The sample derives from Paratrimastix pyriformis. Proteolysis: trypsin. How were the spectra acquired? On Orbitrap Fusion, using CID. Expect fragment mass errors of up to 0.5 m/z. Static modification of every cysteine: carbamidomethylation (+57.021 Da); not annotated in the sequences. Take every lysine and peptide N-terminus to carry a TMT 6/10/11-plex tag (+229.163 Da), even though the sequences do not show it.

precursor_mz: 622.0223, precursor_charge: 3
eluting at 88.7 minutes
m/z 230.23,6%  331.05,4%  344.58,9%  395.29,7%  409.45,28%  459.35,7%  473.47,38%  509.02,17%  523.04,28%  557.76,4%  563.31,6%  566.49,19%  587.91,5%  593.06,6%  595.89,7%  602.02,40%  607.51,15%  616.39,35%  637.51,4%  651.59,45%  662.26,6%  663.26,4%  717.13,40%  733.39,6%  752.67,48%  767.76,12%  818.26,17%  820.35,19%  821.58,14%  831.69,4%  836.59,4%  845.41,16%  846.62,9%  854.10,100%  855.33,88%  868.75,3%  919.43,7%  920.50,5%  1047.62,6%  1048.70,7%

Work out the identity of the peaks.
  563.31 y4
  662.26 y5 +V
  733.39 y6 +A
  820.35 y7 +S
  919.43 y8 +V
  1047.62 y9 +Q
  767.76 y11++ +KE
  331.05 b1 +T
  344.58 b2++ +K
  409.45 b3++ +E
  473.47 b4++ +Q
  523.04 b5++ +V
  566.49 b6++ +S
  602.02 b7++ +A
  651.59 b8++ +V
  717.13 b9++ +M
  752.67 b10++ +A
  845.41 b11++ +W
  593.06 b7-H2O++
  836.59 b11-H2O++
  616.39 parent-H2O+++
  920.50 y8 M+1

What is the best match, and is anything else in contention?
TKEQVSAVMAWR
P(correct): 0.99
Also possible: -

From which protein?
Methionine gamma-lyase (PAPYR_5066, A0ABQ8UQM8), residues 280 to 291.

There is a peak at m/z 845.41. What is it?
m/z 845.41 is b11++: the first 11 residues (TKEQVSAVMAW), charge 2+.

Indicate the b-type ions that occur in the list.
b1, b2, b3, b4, b5, b6, b7, b8, b9, b10 and b11.

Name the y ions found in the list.
y4, y5, y6, y7, y8, y9 and y11.